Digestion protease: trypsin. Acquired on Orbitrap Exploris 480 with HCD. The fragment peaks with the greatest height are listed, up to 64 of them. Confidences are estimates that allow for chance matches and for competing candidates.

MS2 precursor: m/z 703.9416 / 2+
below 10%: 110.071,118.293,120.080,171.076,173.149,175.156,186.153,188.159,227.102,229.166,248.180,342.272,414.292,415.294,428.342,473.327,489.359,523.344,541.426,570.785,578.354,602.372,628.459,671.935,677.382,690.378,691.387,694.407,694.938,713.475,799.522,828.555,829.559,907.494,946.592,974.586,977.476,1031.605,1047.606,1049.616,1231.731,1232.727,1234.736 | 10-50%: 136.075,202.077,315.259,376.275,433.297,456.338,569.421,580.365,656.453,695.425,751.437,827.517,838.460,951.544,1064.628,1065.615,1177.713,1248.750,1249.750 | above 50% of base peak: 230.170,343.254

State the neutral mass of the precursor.
1405.869 Da, obtained as 2 × (m/z − 1.00728).

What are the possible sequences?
{"[TMT6plex]-ILLSGNFGK[TMT6plex]": "99%"}

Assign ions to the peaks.
376.28: y1, 433.30: y2, 580.37: y3, 694.41: y4, 838.46: y6, 951.54: y7, 1064.63: y8, 343.25: b1, 456.34: b2, 569.42: b3, 656.45: b4, 713.48: b5, 827.52: b6, 974.59: b7, 1031.61: b8, 677.38: y4-NH3, 1047.61: y8-NH3, 315.26: a1, 428.34: a2, 541.43: a3, 628.46: a4, 799.52: a6, 946.59: a7, 694.94: precursor-H2O(2+), 695.43: precursor-NH3(2+), 120.08: immonium F, 230.17: cleaved tag

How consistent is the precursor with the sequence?
Compared with the calculated m/z (703.9422), the error amounts to -0.9 ppm.